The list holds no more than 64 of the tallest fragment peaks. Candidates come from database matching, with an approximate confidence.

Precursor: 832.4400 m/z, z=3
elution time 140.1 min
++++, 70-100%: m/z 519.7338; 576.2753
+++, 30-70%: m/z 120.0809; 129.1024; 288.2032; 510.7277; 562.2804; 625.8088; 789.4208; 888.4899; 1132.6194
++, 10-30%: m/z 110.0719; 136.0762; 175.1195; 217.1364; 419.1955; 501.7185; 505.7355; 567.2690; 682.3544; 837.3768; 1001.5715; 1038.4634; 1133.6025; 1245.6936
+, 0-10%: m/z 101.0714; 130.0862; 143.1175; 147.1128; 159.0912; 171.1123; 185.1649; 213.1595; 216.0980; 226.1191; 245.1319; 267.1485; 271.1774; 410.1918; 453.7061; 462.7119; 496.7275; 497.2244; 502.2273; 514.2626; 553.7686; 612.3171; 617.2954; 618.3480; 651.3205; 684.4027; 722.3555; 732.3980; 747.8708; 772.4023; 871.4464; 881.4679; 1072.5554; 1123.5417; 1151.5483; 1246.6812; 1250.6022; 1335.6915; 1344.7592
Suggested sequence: ELRDHADSNIVIMLVGNKSDLR (prob. 98%)
Mods: none | Formula: C105H179N33O35S | Mass error: +0.8 ppm | Explained intensity: 74% | Bond coverage: 15 of 21 | Precursor neutral mass: 2494.298 Da | Order not fixed by the main ion series: E1-D4, N17-D20
Explained peaks: H immonium 110.0719, y1 175.1195, IV-CO internal 185.1649, IV internal 213.1595, IM-CO internal 217.1364, IM internal 245.1319, y2-NH3 271.1774, y2 288.2032, b7-H2O++ 410.1918, b7++ 419.1955, b8-H2O++ 453.7061, b8++ 462.7119, b9-H2O++ 510.7277, b4 514.2626, b9++ 519.7338, b10-H2O++ 567.2690, b10++ 576.2753, b11-NH3++ 617.2954, b11++ 625.8088, b5 651.3205, b12++ 682.3544, b6 722.3555, y6 732.3980, b13++ 747.8708, y7-NH3 772.4023, y7 789.4208, b7 837.3768, y8 888.4899, y9 1001.5715, b9 1038.4634, a10 1123.5417, y10 1132.6194, b10 1151.5483, y11 1245.6936, b11 1250.6022, y12 1344.7592

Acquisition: The sample comes from Homo sapiens. Proteolytic enzyme: trypsin. How were the ions fragmented? By HCD.